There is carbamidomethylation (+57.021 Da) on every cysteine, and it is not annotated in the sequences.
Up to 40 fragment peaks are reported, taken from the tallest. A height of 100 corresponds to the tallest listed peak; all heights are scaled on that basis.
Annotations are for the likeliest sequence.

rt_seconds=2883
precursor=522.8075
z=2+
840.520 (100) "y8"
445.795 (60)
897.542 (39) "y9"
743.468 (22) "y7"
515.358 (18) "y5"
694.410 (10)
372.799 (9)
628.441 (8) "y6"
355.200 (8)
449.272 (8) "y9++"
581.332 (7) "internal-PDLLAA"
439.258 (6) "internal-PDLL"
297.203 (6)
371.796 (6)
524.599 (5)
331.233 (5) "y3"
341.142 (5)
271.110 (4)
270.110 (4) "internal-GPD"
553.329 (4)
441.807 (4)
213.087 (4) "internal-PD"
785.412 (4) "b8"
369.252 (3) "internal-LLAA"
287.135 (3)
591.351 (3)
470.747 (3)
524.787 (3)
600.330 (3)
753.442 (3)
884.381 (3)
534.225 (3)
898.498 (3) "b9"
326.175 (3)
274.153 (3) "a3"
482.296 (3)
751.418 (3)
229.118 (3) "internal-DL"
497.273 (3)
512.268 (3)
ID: FGPDLLAAIK
Chance of being right: 0.99
Formula: C50H81N11O13
Mass error: -1.0 ppm
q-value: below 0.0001
Taxon: Caulobacter vibrioides
Measured neutral mass: 1043.600 Da

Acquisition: Sample from Caulobacter vibrioides NA1000. Recorded for this sample: strain: NA1000; medium: PYE. Proteolytic enzyme: trypsin. Spectrometer: timsTOF Pro.